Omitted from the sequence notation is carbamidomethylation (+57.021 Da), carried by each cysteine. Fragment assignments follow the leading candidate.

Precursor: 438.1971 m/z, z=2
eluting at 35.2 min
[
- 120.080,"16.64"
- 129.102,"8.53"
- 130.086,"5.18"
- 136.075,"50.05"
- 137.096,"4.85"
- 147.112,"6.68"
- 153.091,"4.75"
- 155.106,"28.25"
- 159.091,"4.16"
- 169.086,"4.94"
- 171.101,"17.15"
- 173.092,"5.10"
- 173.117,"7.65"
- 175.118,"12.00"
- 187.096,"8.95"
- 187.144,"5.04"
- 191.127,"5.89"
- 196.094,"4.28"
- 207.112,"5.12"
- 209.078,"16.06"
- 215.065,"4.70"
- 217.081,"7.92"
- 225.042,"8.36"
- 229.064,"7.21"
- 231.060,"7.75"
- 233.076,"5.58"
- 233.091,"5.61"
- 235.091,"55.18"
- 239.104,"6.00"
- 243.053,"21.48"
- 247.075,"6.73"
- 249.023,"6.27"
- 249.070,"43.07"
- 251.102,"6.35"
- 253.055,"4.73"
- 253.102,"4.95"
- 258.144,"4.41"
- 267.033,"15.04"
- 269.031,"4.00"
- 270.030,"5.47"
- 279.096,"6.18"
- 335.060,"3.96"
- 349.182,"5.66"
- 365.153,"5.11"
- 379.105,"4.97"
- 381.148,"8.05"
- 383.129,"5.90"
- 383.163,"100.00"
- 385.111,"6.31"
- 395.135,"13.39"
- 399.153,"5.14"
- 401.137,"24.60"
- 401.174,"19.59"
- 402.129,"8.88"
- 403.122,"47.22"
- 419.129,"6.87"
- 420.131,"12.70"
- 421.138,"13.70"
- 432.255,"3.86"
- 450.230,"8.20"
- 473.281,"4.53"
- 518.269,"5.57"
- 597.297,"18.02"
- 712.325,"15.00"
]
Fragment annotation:
m/z 175.12: y1
m/z 349.18: y3
m/z 450.23: y4
m/z 597.30: y5
m/z 712.33: y6
m/z 279.10: b2
m/z 251.10: a2
m/z 120.08: immonium F
m/z 136.08: immonium Y
Peptide: YDFTSSR
Estimated confidence: 98%
Mods: none
Matched intensity: 17%
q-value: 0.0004
Source protein: Very-long-chain enoyl-CoA reductase (TECR, Q9NZ01)
Location: 117-123
Organism: Homo sapiens
Order not shown by the fragments: none

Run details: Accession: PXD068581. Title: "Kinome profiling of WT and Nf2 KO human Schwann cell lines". This one is from Homo sapiens. Cell lysates (1 mg protein) enriched on multiplexed kinase inhibitor beads (MIB), eluted, reduced, alkylated, trypsin digested, desalted; nanoLC C18 120-min gradient, Orbitrap data-dependent HCD MS/MS. Experimental condition: strain: hTERT ipn02.3 2lambda Schwann cell line; material: cultured Schwann cells; genotype: NF2 knockout; clone: NF2 knockout clone 3; medium: DMEM with 10% fetal bovine serum; extract: multiplexed kinase inhibitor bead (MIB) enrichment. Protease for the digest: trypsin. Spectra were acquired by HCD fragmentation; the instrument was Q Exactive HF.